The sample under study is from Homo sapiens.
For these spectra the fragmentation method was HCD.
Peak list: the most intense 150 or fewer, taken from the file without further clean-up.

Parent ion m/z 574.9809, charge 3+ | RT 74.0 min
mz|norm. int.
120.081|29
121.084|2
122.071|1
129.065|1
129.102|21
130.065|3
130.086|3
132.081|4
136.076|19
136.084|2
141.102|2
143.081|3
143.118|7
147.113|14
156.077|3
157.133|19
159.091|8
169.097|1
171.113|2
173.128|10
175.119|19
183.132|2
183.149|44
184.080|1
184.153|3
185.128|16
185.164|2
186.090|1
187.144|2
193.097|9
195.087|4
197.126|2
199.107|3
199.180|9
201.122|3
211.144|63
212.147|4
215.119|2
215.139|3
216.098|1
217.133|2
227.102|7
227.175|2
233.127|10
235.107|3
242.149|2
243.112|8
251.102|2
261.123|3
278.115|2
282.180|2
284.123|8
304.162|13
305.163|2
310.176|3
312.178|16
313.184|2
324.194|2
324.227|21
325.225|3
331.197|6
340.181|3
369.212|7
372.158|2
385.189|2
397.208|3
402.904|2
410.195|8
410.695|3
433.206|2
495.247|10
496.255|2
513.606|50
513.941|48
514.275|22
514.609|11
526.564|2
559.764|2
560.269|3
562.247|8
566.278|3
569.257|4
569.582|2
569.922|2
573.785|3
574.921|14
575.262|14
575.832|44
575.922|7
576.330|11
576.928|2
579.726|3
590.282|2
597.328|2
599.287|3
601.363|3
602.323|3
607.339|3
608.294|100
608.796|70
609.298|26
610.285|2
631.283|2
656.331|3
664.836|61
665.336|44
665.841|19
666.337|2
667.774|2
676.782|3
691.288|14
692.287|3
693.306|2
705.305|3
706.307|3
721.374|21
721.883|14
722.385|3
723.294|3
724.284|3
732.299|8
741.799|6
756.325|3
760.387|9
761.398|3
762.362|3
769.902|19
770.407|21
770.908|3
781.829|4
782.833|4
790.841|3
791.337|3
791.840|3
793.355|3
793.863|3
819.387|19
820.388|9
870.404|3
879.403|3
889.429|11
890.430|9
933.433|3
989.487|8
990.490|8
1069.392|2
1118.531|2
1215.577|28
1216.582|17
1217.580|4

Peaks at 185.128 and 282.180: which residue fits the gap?
Observed 97.052, residue mass 97.053, matched to proline (P).

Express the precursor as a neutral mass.
Mass (neutral) 1721.921 Da, computed as (m/z − 1.00728) × 3.

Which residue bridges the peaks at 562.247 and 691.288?
The spacing of 129.041 matches glutamate (E), whose residue mass is 129.043.

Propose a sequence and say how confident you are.
LAPLLPEGIKEEEER [very high, 99%]

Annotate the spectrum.
141.102 is internal-AP-CO, 143.118 is internal-GI-CO, 157.133 is a2, 169.097 is internal-AP, 171.113 is internal-GI, 175.119 is y1, 183.149 is internal-PL-CO, 184.153 is internal-PL-CO 13C, 185.128 is b2, 199.107 is internal-PE-CO, 199.180 is internal-LL-CO, 211.144 is internal-PL, 212.147 is internal-PL 13C, 227.102 is internal-PE, 227.175 is internal-LL, 282.180 is b3, 284.123 is internal-PEG, 304.162 is y2, 305.163 is y2 13C, 324.227 is internal-PLL, 397.208 is internal-LPEG, 410.195 is y6(2+), 410.695 is y6(2+) 13C, 433.206 is y3, 495.247 is y8(2+), 513.606 is y13(3+), 513.941 is y13(3+) 13C, 514.275 is y13(3+) 13C2, 514.609 is y13(3+) 13C3, 559.764 is y9(2+), 562.247 is y4, 599.287 is y10-H2O(2+), 608.294 is y10(2+), 608.796 is y10(2+) 13C, 609.298 is y10(2+) 13C2, 664.836 is y11(2+), 665.336 is y11(2+) 13C, 665.841 is y11(2+) 13C2, 666.337 is y11(2+) 13C3, 691.288 is y5, 692.287 is y5 13C, 721.374 is y12(2+), 769.902 is y13(2+), 770.407 is y13(2+) 13C, 770.908 is y13(2+) 13C2, 819.387 is y6, 820.388 is y6 13C, 989.487 is y8, 990.490 is y8 13C, 1118.531 is y9, 1215.577 is y10, 1216.582 is y10 13C, 1217.580 is y10 13C2